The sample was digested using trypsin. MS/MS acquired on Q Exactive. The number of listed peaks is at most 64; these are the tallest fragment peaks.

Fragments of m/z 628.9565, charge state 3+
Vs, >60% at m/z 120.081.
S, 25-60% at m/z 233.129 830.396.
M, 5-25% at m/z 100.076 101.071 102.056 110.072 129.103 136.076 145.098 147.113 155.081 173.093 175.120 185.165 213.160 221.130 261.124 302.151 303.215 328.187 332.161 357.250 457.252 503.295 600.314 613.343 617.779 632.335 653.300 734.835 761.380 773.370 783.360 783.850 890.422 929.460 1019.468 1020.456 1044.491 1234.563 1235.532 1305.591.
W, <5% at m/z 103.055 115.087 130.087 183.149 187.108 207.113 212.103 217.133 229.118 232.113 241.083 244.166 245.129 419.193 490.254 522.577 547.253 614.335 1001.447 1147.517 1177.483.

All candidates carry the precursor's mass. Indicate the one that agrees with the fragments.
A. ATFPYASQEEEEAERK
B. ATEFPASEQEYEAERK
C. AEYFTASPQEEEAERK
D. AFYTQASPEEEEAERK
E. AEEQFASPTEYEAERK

A
Series b and y, matched ions: 15 for A, 5 for B, 6 for C, 7 for D and 4 for E.

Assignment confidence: 99%
Fragment annotation:
* 120.08 = immonium F
* 233.13 = internal PY-CO
* 261.12 = internal PY
* 136.08 = immonium Y
* 129.10 = y1-H2O
* 1019.47 = y8
* 783.36 = y13++
* 761.38 = y6
* 1234.56 = y10
* 173.09 = b2
* 332.16 = internal PYA
* 503.30 = y4
* 102.06 = immonium E
* 890.42 = y7
* 1305.59 = y11
* 653.30 = y11++
* 147.11 = y1
* 632.34 = y5
* 145.10 = a2
* 302.15 = b3-H2O
* 155.08 = b2-H2O
* 734.84 = y12++
* 303.22 = y2
* 617.78 = y10++
* 101.07 = immonium Q
* 1235.53 = b11-H2O
* 245.13 = internal FP
* 1147.52 = y9
* 217.13 = internal FP-CO
* 547.25 = internal PYASQ
* 419.19 = internal PYAS
* 614.34 = y5-H2O
* 130.09 = y1-NH3
* 522.58 = y13+++
* 1001.45 = y8-H2O